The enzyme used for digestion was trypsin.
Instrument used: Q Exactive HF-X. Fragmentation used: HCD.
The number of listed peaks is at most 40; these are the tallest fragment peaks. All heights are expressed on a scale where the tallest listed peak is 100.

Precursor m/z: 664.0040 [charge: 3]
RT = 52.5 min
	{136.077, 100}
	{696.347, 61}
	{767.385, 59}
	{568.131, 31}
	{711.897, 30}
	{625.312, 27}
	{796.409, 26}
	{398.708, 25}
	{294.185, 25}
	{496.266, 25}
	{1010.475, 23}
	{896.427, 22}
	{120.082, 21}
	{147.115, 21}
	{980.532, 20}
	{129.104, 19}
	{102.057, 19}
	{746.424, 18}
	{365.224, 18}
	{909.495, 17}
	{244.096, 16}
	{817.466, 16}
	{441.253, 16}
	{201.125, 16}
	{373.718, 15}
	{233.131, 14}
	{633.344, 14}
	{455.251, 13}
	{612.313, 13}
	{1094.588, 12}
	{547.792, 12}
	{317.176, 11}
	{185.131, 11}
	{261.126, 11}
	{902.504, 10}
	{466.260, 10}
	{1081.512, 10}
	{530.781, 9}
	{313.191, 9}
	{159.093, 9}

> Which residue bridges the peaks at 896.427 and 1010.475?
The spacing of 114.048 matches asparagine (N), whose residue mass is 114.043.

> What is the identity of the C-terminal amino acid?
K, lysine.

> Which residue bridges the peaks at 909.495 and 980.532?
The peaks are 71.037 apart, matching alanine (A) with residue mass 71.037.

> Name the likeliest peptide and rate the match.
YPVVHAELANEAAEMAFK
Chance of being right: 99%
Not ruled out: none in contention

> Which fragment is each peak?
- y1, 147.115
- y2, 294.185
- y3, 365.224
- y4, 496.266
- y5, 625.312
- y6, 696.347
- y7, 767.385
- y8, 896.427
- y9, 1010.475
- y10, 1081.512
- b2, 261.126
- b7, 796.409
- b7^2+, 398.708
- b8, 909.495
- b8^2+, 455.251
- b9, 980.532
- b10^2+, 547.792
- b11^2+, 612.313
- y1-H2O, 129.104
- b4-H2O, 441.253
- a2, 233.131
- int LA, 185.131
- int NE, 244.096
- int PVVHAE, 633.344
- imm(E), 102.057
- imm(F), 120.082
- imm(Y), 136.077

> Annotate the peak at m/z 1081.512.
The m/z 1081.512 peak is y10, meaning the last 10 residues (ANEAAEMAFK), charge 1+.

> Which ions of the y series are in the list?
y1, y2, y3, y4, y5, y6, y7, y8, y9 and y10.